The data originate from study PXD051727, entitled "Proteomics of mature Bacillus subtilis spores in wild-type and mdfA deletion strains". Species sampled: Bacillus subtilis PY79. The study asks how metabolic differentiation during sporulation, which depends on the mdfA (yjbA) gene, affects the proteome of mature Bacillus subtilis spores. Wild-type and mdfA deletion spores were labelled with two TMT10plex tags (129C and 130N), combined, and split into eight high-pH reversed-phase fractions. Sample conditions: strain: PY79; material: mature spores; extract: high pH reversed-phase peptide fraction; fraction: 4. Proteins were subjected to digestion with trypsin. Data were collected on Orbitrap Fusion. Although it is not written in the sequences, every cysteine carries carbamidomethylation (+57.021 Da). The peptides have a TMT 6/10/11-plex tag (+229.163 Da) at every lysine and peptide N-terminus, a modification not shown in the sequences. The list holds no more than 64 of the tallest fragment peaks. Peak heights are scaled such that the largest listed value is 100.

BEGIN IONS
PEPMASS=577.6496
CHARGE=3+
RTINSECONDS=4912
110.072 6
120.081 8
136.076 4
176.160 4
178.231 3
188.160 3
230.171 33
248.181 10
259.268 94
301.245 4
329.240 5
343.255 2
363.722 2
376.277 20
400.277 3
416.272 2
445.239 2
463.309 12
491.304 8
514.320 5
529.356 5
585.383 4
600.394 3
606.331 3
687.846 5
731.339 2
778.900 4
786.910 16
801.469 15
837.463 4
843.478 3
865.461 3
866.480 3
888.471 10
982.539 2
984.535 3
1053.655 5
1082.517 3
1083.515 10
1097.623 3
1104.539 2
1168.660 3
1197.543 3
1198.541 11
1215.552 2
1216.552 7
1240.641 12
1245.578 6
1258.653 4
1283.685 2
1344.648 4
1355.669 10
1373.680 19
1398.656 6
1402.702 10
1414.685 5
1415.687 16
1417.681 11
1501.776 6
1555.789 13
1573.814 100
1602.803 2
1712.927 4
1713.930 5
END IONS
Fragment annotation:
* 120.081 = Imm-F
* 230.171 = intact tag
* 301.245 = a1
* 329.240 = b1
* 376.277 = y1
* 400.277 = b2
* 491.304 = y2
* 514.320 = b3
* 606.331 = y3
* 837.463 = a6
* 865.461 = b6
* 866.480 = y5
* 1104.539 = y7
* 1240.641 = b9
* 1355.669 = b10
* 1402.702 = y10
Proposed sequence: VANISEFLDDK, carrying a sodium ion in place of a proton (+21.982 Da) at an undetermined site (90%)
From protein: Lipoate-protein ligase LplJ (lplJ, O07608)
Protein's organism: Bacillus subtilis
Precursor neutral mass: 1729.927 Da